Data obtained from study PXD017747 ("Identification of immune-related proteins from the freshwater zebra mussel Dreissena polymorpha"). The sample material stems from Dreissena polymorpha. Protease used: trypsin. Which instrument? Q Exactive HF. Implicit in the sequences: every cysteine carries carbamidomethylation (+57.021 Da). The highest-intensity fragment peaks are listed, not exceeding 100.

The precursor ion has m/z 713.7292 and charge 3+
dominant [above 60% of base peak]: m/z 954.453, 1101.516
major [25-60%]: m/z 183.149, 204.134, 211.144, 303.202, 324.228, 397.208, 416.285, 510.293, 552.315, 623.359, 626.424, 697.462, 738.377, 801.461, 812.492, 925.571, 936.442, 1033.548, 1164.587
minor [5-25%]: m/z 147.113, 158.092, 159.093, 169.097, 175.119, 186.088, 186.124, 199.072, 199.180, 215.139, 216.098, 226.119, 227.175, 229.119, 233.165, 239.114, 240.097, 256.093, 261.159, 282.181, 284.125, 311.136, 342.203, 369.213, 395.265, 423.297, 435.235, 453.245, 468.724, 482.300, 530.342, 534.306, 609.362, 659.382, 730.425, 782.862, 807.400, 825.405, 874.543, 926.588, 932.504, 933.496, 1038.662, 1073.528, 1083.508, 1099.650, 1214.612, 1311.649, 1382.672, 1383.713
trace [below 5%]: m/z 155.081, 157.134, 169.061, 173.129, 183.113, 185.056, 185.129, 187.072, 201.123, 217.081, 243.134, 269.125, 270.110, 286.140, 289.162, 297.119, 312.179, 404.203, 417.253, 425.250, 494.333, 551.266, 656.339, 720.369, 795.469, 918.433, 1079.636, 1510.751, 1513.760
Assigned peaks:
y1: 147.113
y2: 204.134
y3: 303.202
y4: 416.285
y6: 626.424
y7: 697.462
y8: 812.492
y9: 925.571
y10: 1038.662
b2: 239.114
b4: 453.245
b5: 552.315
b6: 623.359
b6++: 312.179
b7: 738.377
b8: 825.405
b9: 954.453
b10: 1101.516
b10++: 551.266
b11: 1214.612
b14: 1513.760
y2-H2O: 186.124
y8-NH3: 795.469
b4-H2O: 435.235
b5-H2O: 534.306
b7-H2O: 720.369
b8-H2O: 807.400
b8-H2O++: 404.203
b9-H2O: 936.442
b9-H2O++: 468.724
b10-H2O: 1083.508
a4: 425.250
a10: 1073.528
int. AP: 169.097
int. PI-CO: 183.149
int. AD: 187.072
int. SE-H2O: 199.072
int. LL-CO: 199.180
int. LD-CO: 201.123
int. PI: 211.144
int. TI: 215.139
int. SE: 217.081
int. LL: 227.175
int. LD: 229.119
int. FL-CO: 233.165
int. FL: 261.159
int. API: 282.181
int. DAP: 284.125
int. VAD: 286.140
int. PII: 324.228
int. LLD: 342.203
int. APII: 395.265
int. LDAP: 397.208
int. PIIV: 423.297
Proposed peptide: HTTIVADSEFLLDAPIIVGK (99%)
Formula: C98H159N23O30
Calculated mass: 2138.1623 Da
Precursor error: +1.6 ppm
Cleavages seen: 16 of 19
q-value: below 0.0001
Source protein: Dolichyl-diphosphooligosaccharide--protein glycosyltransferase 48 kDa subunit (DPMN_119533, A0A9D4GLX7)
Location: 150-169
Species: Dreissena polymorpha
Precursor neutral mass: 2138.166 Da
Apparently also in the isolation window: NATNVEQAFMTMAAEIKNR, 3+, precursor 713.68. Ions: y1 175.119, b2 186.088, y2 289.162, y4 530.342, y5 659.382, y6 730.425, y7 801.461, y8 932.504, y9 1033.548, y10 1164.587, y11 1311.649, y13 1510.751